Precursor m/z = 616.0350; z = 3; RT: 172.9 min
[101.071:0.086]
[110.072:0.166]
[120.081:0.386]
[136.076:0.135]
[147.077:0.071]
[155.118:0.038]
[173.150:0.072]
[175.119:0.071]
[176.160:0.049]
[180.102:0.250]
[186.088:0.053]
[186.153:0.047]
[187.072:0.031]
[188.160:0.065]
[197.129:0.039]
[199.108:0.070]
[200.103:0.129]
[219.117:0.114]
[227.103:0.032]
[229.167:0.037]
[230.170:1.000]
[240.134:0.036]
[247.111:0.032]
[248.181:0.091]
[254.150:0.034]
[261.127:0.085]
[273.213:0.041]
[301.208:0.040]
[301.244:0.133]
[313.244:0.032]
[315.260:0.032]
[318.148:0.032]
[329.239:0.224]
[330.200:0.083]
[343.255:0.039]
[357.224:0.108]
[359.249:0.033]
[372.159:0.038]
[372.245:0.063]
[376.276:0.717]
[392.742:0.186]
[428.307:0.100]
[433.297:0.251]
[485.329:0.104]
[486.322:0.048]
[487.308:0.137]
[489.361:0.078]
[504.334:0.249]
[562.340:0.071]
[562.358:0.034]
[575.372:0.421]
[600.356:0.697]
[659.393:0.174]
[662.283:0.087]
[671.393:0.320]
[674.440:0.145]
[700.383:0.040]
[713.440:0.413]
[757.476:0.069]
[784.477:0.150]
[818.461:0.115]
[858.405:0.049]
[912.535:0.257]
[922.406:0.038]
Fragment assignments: 376.276 (y(1)) | 504.334 (y(2)) | 575.372 (y(3)) | 674.440 (y(4)) | 329.239 (b(1)) | 428.307 (b(2)) | 485.329 (b(3)) | 600.356 (b(4)) | 713.440 (b(5)) | 784.477 (b(6)) | 912.535 (b(7)) | 359.249 (y(1)-NH3) | 486.322 (y(2)-H2O) | 487.308 (y(2)-NH3) | 757.476 (y(5)-CH4SO) | 301.244 (a(1)) | 200.103 (AQ internal) | 219.117 (M[+15.9949]V-CO internal) | 247.111 (M[+15.9949]V internal) | 261.127 (LM[+15.9949] internal) | 318.148 (M[+15.9949]VA internal) | 101.071 (Q immonium) | 230.170 (whole tag)
Proposed peptides:
1. [+229.1629]-VVGDLAQLM[+15.9949]VAQK[+229.1629] (99%)
Formula: C76[13C]8H146N18[15N]2O23S
Monoisotopic mass: 1845.0800 Da
Intensity explained: 59%
Backbone bonds with an ion: 11 of 12
Precursor neutral mass: 1845.083 Da
Stretches of unproven order: L8-M9
Probably co-isolated: [+229.1629]-AAIADFIAGQPEGK[+229.1629], 3+, precursor 616.02. Ions: 372.245 (b(2)) | 433.297 (y(2)) | 562.340 (y(3)) | 659.393 (y(4)) | 671.393 (b(5)) | 818.461 (b(6))

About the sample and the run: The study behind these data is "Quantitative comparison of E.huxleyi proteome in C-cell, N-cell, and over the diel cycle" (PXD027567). Derived from Emiliania huxleyi. Digested with trypsin. How were the spectra acquired? On Q Exactive HF, using HCD.